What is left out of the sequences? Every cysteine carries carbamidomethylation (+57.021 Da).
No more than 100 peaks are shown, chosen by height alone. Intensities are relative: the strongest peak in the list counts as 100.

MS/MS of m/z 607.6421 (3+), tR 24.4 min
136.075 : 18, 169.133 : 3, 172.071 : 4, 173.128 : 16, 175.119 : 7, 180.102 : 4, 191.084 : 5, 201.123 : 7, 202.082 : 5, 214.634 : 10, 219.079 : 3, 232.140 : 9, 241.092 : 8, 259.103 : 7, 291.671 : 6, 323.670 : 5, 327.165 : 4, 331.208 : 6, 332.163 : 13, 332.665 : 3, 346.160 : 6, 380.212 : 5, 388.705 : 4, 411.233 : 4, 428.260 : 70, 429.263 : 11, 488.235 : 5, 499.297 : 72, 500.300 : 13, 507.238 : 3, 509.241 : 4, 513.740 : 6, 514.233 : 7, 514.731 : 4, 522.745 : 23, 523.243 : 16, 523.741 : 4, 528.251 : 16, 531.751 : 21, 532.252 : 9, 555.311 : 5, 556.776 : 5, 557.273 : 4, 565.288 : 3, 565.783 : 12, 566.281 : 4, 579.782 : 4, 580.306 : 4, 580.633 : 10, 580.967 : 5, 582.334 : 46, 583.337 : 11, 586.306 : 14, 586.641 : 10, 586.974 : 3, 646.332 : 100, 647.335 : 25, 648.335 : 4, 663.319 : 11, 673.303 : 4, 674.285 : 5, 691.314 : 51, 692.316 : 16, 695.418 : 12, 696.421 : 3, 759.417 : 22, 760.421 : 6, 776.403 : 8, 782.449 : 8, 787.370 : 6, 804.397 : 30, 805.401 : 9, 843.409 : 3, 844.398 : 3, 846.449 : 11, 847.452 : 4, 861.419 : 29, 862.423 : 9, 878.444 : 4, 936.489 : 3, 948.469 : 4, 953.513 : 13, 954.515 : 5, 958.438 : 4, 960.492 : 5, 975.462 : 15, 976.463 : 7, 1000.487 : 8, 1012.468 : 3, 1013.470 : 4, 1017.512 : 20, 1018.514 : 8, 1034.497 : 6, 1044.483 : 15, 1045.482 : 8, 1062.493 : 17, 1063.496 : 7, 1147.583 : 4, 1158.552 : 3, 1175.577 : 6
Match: QRENYLGNSLM[Oxidation]APVGR (0.99)
Modified residues: oxidation on M11; Intensity explained: 90%; Bonds covered: 12 of 15; Protein: Multiple myeloma tumor-associated protein 2 (MMTAG2, Q9BU76); Order not shown by the fragments: Q1-N4
Peak assignments: [(136.075, "imm Y"), (172.071, "GN internal"), (173.128, "SL-CO internal"), (175.119, "y1"), (191.084, "M[Oxidation]A-CO internal"), (201.123, "SL internal"), (202.082, "NS internal"), (214.634, "y4^2"), (219.079, "M[Oxidation]A internal"), (232.140, "y2"), (241.092, "GNS-H2O internal"), (259.103, "GNS internal"), (291.671, "y6-CH4SO^2"), (323.670, "y6^2"), (331.208, "y3"), (332.163, "LM[Oxidation]A internal"), (346.160, "b5^2"), (380.212, "y7^2"), (411.233, "y4-NH3"), (428.260, "y4"), (429.263, "y4 isotope"), (488.235, "b8^2"), (499.297, "y5"), (500.300, "y5 isotope"), (522.745, "b9-H2O^2"), (523.243, "b9-H2O^2 isotope"), (523.741, "b9-H2O^2 2nd isotope"), (528.251, "b4"), (531.751, "b9^2"), (532.252, "b9^2 isotope"), (579.782, "b10-NH3^2"), (582.334, "y6-CH4SO"), (583.337, "y6-CH4SO isotope"), (586.306, "parent-CH4SO^3"), (586.641, "parent-CH4SO^3 isotope"), (586.974, "parent-CH4SO^3 2nd isotope"), (646.332, "y6"), (647.335, "y6 isotope"), (648.335, "y6 2nd isotope"), (663.319, "a5"), (673.303, "b5-H2O"), (674.285, "b5-NH3"), (691.314, "b5"), (692.316, "b5 isotope"), (695.418, "y7-CH4SO"), (696.421, "y7-CH4SO isotope"), (759.417, "y7"), (760.421, "y7 isotope"), (776.403, "a6"), (782.449, "y8-CH4SO"), (787.370, "b6-NH3"), (804.397, "b6"), (805.401, "b6 isotope"), (843.409, "b7-H2O"), (844.398, "b7-NH3"), (846.449, "y8"), (847.452, "y8 isotope"), (861.419, "b7"), (862.423, "b7 isotope"), (953.513, "y10-CH4SO"), (954.515, "y10-CH4SO isotope"), (958.438, "b8-NH3"), (960.492, "y9"), (975.462, "b8"), (976.463, "b8 isotope"), (1000.487, "y10-NH3"), (1017.512, "y10"), (1018.514, "y10 isotope"), (1034.497, "a9"), (1044.483, "b9-H2O"), (1045.482, "b9-H2O isotope"), (1062.493, "b9"), (1063.496, "b9 isotope"), (1147.583, "a10"), (1158.552, "b10-NH3"), (1175.577, "b10")]

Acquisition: The sample was prepared from Homo sapiens. Conditions of this sample: strain: HEK293T; material: cells. The proteins were cleaved with trypsin. The peptide ions were fragmented by HCD.